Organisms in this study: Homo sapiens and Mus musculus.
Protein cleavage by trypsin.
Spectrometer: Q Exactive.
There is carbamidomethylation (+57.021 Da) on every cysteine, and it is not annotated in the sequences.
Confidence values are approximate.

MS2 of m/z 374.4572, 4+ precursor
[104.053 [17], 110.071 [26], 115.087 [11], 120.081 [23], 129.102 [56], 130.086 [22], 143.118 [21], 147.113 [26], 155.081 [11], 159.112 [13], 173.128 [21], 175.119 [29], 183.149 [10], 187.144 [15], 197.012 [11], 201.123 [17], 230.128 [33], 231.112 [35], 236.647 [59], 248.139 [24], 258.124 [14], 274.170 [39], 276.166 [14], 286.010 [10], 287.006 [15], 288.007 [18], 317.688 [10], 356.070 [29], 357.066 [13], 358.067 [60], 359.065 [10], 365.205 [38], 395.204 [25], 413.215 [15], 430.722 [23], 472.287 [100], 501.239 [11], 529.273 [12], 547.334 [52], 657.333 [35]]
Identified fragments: 147.113 is y1, 413.215 is y3, 657.333 is y5, 129.102 is y1-H2O, 130.086 is y1-NH3, 395.204 is y3-H2O, 143.118 is a2, 110.071 is imm. H, 120.081 is imm. F
Interpretation: VAKGSQGPLPFHEK
Posterior probability: 60%